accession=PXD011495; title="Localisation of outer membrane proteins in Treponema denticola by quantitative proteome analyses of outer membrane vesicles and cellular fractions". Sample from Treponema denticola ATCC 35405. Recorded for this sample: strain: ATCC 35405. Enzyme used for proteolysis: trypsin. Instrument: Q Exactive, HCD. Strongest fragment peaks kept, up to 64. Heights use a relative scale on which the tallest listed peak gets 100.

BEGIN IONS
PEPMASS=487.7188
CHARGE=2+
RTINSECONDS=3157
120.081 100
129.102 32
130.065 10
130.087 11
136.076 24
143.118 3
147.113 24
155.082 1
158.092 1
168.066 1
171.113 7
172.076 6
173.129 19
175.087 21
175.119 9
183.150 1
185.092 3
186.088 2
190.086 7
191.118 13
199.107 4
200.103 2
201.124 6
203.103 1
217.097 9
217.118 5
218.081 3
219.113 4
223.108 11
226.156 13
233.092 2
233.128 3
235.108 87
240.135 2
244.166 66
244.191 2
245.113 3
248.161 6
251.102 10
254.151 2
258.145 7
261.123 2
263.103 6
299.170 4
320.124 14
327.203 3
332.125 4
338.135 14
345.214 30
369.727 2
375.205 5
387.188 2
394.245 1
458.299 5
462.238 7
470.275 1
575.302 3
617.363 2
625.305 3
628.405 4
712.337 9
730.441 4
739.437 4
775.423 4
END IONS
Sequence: DFSYSMPK [very high, 99%]
Modified residues: none
Formula: C44H63N9O14S
Calculated mass: 973.4215 Da
Precursor error: +1.6 ppm
Explained intensity: 65%
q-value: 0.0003
Residues whose order the peaks leave open: D1-F2
Assigned peaks:
| m/z | ion |
|---|---|
| 120.081 | immonium F |
| 129.102 | y(1)-H2O |
| 130.087 | y(1)-NH3 |
| 136.076 | immonium Y |
| 147.113 | y(1) |
| 223.108 | y(4)-NH3^2 |
| 226.156 | y(2)-H2O |
| 233.092 | internal SY-H2O |
| 235.108 | a(2) |
| 244.166 | y(2) |
| 251.102 | internal SY |
| 263.103 | b(2) |
| 320.124 | internal SYS-H2O |
| 332.125 | b(3)-H2O |
| 338.135 | internal SYS |
| 375.205 | y(3) |
| 462.238 | y(4) |
| 625.305 | y(5) |
| 712.337 | y(6) |